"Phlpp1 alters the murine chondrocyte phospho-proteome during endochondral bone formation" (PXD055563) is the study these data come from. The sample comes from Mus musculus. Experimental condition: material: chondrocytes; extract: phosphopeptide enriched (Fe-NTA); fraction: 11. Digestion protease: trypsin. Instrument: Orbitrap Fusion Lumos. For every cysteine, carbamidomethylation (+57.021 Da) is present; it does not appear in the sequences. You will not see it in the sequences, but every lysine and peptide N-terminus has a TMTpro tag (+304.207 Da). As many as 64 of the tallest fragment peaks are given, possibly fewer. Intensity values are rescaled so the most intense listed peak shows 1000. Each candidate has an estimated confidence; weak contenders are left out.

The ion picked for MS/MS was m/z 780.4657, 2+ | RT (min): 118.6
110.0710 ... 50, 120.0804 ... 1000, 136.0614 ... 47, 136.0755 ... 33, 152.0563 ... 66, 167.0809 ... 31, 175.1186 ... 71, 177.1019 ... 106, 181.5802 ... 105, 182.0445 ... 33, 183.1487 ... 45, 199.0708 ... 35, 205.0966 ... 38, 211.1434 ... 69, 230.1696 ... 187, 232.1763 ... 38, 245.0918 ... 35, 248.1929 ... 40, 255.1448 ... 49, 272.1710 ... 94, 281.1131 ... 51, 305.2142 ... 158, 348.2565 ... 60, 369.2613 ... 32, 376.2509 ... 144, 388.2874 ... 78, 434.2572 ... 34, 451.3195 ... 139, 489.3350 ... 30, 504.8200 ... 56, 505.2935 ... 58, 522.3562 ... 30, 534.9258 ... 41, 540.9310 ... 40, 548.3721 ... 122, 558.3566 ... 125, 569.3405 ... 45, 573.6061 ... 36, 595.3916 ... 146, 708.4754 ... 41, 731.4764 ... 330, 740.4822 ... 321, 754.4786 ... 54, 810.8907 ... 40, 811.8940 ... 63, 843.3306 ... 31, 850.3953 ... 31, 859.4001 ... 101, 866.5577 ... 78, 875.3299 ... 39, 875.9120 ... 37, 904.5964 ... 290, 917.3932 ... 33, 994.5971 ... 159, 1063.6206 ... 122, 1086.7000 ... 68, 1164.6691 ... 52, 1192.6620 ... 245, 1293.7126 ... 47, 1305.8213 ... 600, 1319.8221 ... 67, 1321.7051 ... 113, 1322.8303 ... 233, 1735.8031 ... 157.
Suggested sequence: ALS(+79.97)PVIPIIPR, probability 0.99
Modified residues: phosphorylation on S3; Elemental formula: C64[13C]7H124N15[15N]2O19P; Theoretical neutral mass: 1558.9173 Da; Mass error: -0.3 ppm; Intensity explained: 24%; Bonds covered: 7 of 10; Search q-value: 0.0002; Source protein: Histone-lysine N-methyltransferase 2D (Kmt2d, Q6PDK2); Taxon: Mus musculus
Annotation:
175.1186,y1
272.1710,y2
595.3916,y5
708.4754,y6
904.5964,y8
376.2509,b1
489.3350,b2
255.1448,y2-NH3
1086.7000,y10-H3PO4
558.3566,b3-H3PO4
754.4786,b5-H3PO4
348.2565,a1
731.4764,prec-H3PO4++
305.2142,tag ion